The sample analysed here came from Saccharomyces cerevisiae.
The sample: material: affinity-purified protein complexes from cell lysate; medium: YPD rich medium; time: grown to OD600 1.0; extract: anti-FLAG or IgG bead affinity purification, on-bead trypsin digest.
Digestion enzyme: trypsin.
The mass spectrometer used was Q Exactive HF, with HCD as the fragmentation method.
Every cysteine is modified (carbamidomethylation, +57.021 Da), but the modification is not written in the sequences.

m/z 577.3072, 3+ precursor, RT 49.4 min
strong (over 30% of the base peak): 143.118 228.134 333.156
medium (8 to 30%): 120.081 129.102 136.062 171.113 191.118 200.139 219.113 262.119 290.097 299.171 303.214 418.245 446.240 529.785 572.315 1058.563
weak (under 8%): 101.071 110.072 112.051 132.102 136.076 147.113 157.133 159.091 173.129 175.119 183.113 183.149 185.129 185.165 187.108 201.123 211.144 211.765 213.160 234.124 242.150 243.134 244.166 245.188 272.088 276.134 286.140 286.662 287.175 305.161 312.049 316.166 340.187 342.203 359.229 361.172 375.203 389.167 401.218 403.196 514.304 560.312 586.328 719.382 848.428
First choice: GLSSDVLPLEFPGDKR
Est. probability: 0.99
PTMs: none; Formula: C77H124N20O25; Monoisotopic mass: 1728.9046 Da; Intensity explained: 32%; Backbone bonds with an ion: 9 of 15; From protein: Rho GDP-dissociation inhibitor (RDI1, Q12434); Taxon: Saccharomyces cerevisiae; Precursor neutral mass: 1728.900 Da; Order not fixed by the main ion series: G1-L2, S3-V6, P8-L9, P12-G13
Fragment assignments:
120.08,Imm-F
143.12,a2
171.11,b2
175.12,y1
272.09,int. SSD-H2O
286.66,y5 2+
290.10,int. SSD
303.21,y2
340.19,int. PLE
389.17,int. SSDV
401.22,y3-NH3
418.25,y3
529.79,y9 2+
572.32,y5
586.33,y10 2+
719.38,y6
848.43,y7
1058.56,y9